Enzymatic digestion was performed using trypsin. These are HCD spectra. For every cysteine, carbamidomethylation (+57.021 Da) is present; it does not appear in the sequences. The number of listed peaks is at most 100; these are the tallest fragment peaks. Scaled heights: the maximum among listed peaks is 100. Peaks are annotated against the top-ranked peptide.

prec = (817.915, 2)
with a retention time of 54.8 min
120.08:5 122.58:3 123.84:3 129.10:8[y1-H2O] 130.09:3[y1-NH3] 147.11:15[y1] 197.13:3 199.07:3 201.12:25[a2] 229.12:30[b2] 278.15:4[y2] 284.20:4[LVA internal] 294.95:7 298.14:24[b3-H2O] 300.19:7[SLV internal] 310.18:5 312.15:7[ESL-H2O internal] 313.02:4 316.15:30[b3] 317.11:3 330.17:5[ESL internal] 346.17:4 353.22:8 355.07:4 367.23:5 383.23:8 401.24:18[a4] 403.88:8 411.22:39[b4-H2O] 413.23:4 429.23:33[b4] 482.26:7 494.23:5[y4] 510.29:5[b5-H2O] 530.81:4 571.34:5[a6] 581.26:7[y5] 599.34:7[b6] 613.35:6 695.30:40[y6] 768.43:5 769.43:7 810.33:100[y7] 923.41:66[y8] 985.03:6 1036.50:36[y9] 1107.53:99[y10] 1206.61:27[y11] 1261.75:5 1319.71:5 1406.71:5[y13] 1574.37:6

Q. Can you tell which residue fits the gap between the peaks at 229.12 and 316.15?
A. The separation is 87.03, consistent with serine (S) at residue mass 87.03.

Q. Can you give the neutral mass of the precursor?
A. Mass (neutral) 1633.815 Da, computed as (m/z − 1.00728) × 2.

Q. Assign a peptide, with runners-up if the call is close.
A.
- VESLVALLN[+0.9840]NSSEMK (highly likely, 95%)

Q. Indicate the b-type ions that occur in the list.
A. b2, b3, b4 and b6.